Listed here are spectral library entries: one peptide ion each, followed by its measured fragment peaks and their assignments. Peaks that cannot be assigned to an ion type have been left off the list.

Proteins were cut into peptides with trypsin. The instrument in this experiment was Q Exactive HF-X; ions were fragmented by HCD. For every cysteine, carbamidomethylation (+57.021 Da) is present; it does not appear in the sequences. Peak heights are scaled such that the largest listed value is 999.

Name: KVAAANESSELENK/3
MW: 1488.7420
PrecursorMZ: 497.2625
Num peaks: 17
102.0570 412 E immonium
129.1044 999 y1-H2O
130.0881 186 y1-NH3
147.1152 398 y1
261.1597 307 y2
370.2500 189 b4
372.1902 129 y3-H2O
390.2001 102 y3
441.2886 175 b5
503.2897 352 y4
538.3009 142 b6-NH3
555.3294 225 b6
632.3335 240 y5
684.3763 171 b7
701.3516 100 y6-H2O
719.3647 294 y6
806.3968 226 y7
Confidence: 0.99

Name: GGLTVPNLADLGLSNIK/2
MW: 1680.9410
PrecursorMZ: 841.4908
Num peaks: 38
129.1044 70 y1-H2O
143.1201 71 int(GL-CO)
147.1147 56 y1
171.1158 40 int(GL)
173.1316 46 int(TV-CO)
183.1152 43 int(TV-H2O)
187.1470 194 int(LT-CO)
197.1313 36 int(VP)
200.1422 29 a3
201.1259 43 int(TV)
212.1059 76 int(PN)
215.1421 96 int(LT)
228.1375 110 b3
260.2001 33 y2
297.1604 134 int(LSN-H2O)
311.1760 488 b4-H2O
315.1709 44 int(LSN)
325.1918 56 int(PNL)
329.1867 215 b4
356.2338 26 y3-H2O
400.2609 127 a5
410.2460 385 b5-H2O
428.2571 110 b5
457.2587 81 y9-NH3^2
461.2823 49 y4
511.2597 43 int(PNLAD)
627.8647 185 y12^2
631.3864 98 y6
677.3992 29 y13^2
744.4740 124 y7
859.5044 64 y8
930.5387 107 y9
1043.6215 59 y10
1108.6084 35 b12
1157.6681 33 y11
1237.6921 30 y12-NH3
1254.7241 999 y12
1353.7804 41 y13
Confidence: 0.99

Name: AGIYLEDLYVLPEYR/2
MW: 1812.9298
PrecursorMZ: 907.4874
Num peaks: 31
136.0777 333 Y immonium
175.1214 180 y1
214.1588 59 a3
242.1533 482 b3
249.1627 167 int(IY-CO)
277.1585 133 int(IY)
310.2188 64 int(VLP)
334.1817 84 int(GIY)
338.1867 304 y2
358.1675 70 int(LED)
377.2252 190 a4
405.2196 285 b4
473.2825 67 int(YVLP)
490.3085 159 a5
518.3038 101 b5
521.2285 121 int(YLED)
547.2583 111 y4-NH3
564.2858 999 y4
619.3489 59 a6
647.3458 61 b6
677.3708 582 y5
734.3870 72 a7
762.3815 115 b7
776.4406 504 y6
875.4686 82 b8
939.5081 628 y7
1038.5305 59 b9
1052.5901 251 y8
1167.6188 398 y9
1296.6660 443 y10
1409.7509 233 y11
Confidence: 0.99